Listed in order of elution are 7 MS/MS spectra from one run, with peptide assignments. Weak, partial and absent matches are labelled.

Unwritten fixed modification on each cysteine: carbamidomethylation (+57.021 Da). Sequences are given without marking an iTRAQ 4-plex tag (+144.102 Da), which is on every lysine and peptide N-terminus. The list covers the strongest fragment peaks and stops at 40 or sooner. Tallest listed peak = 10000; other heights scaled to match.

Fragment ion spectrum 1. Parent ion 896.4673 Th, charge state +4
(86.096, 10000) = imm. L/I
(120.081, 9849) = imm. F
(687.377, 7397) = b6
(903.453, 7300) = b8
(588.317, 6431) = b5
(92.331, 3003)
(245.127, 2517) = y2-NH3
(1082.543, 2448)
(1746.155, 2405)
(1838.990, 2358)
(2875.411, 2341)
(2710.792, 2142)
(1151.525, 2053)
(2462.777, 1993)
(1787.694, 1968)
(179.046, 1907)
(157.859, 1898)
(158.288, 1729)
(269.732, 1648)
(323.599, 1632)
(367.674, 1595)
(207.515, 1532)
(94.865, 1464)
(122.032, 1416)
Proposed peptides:
* ATEAAVSEEFGLAPFLPDQIHFVHSQELLSR | 0.60

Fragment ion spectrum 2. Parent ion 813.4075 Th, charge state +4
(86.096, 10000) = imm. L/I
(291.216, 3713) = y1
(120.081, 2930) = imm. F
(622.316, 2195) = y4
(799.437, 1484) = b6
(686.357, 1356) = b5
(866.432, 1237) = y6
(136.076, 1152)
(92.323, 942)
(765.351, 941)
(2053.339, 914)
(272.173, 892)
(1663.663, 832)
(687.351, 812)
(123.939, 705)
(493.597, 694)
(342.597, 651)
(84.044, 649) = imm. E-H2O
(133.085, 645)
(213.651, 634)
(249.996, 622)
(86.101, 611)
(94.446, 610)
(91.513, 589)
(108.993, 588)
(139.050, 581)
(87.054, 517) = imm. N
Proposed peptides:
* QGENLILGFSIGGGIDQDPSQNPFSEDK | 0.60

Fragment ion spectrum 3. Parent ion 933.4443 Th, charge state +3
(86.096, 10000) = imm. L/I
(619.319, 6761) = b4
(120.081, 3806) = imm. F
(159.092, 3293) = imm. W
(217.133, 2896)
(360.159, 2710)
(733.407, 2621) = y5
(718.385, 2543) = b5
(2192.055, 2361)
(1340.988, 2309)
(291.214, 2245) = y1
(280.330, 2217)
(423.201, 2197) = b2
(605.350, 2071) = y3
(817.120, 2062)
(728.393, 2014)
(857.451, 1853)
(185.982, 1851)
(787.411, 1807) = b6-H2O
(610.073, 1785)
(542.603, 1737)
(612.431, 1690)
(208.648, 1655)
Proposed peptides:
* DYPVVSIEDPFDQDDWGAWQK | 0.90

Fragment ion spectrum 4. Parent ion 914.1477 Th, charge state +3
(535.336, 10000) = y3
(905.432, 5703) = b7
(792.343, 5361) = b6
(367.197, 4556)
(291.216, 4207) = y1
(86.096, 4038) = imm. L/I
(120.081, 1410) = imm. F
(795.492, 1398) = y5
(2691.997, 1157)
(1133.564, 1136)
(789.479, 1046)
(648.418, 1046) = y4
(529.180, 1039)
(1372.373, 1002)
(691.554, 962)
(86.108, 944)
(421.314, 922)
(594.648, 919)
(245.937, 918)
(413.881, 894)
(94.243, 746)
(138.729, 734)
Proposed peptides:
* NSSETEIPTVSVLADEEFLPFK | 0.90

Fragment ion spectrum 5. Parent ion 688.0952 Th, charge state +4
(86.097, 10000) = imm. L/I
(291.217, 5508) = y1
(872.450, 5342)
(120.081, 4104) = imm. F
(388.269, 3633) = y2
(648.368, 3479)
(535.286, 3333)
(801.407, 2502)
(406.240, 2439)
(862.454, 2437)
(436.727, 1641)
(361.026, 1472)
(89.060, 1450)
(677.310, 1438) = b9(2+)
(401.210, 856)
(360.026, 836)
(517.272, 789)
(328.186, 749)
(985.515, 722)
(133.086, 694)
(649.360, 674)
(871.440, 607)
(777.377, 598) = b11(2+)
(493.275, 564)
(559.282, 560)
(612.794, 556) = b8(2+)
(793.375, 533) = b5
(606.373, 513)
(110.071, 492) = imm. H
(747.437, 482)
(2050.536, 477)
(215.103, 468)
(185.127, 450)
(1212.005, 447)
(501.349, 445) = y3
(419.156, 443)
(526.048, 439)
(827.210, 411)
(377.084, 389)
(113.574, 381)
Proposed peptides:
* DQELYFFHELSPGSCFFLPK | 0.90

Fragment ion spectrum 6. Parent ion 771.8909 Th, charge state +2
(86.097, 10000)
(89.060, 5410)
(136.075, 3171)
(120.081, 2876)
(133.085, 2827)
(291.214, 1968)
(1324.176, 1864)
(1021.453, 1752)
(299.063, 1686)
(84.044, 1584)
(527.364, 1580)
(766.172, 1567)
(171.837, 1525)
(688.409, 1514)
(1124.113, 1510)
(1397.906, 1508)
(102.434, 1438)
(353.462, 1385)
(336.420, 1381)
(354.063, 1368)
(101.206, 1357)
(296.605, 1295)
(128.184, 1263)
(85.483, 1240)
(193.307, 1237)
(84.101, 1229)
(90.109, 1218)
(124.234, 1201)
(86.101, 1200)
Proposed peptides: no reliable match

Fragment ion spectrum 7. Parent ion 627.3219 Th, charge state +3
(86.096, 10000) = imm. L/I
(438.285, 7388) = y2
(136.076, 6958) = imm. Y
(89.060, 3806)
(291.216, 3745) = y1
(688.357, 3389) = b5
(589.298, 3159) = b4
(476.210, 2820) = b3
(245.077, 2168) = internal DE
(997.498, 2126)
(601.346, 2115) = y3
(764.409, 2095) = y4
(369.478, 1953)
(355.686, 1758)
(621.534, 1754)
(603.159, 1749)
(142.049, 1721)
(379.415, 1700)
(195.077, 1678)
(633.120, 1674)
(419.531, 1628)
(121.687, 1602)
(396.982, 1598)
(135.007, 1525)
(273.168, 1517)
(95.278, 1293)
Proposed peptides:
* DTDIVDEAIYYFK | 0.90

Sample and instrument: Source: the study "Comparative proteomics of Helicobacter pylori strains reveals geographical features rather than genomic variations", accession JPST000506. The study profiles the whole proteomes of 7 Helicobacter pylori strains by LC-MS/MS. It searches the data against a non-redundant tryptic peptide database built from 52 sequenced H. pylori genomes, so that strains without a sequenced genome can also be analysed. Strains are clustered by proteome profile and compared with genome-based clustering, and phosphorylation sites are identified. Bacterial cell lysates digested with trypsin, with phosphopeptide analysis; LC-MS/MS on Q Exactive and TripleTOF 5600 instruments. Conditions of this sample: organism: Helicobacter pylori. Digestion enzyme: trypsin.